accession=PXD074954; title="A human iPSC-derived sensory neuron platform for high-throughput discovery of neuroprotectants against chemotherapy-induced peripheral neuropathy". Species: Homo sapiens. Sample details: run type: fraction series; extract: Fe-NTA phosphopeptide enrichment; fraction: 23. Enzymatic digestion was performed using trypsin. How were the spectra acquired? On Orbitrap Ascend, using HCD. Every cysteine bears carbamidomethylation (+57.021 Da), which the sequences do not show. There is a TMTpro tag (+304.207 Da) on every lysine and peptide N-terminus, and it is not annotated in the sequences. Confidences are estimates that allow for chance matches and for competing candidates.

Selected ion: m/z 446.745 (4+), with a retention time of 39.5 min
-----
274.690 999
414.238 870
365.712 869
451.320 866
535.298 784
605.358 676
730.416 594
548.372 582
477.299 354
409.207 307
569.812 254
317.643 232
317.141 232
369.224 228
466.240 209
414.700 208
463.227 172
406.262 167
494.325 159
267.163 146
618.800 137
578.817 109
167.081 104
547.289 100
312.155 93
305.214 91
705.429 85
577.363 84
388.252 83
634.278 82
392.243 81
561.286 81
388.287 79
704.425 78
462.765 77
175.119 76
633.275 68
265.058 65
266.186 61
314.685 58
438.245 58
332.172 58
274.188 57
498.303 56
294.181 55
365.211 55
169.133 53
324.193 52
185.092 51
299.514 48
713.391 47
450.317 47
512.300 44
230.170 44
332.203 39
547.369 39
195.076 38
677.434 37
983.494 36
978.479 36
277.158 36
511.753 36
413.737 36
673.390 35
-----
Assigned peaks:
mz,ion
451.320,y1 +K
548.372,y2 +P
274.690,y2^2+
332.203,y3^2+ +D
324.193,b3^2+ +ERG
414.700,b4^2+ +T[+79.9663]
463.227,b5^2+ +P
511.753,b6^2+ +P
561.286,b7^2+ +V
618.800,b8^2+ +D
730.416,b4-H3PO4
365.712,b4-H3PO4^2+
414.238,b5-H3PO4^2+
462.765,b6-H3PO4^2+
512.300,b7-H3PO4^2+
569.812,b8-H3PO4^2+
406.262,a1
294.181,internal-PPV
312.155,internal-PVD
409.207,internal-PPVD
305.214,whole tag
Proposed peptides:
* ERGT[+79.9663]PPVDPK [99%]
Modified residues: phosphorylation on T4
Calculated monoisotopic mass: 1782.9526 Da
Intensity explained: 56%
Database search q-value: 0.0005
Protein's organism: Homo sapiens
Residues whose order the peaks leave open: E1-G3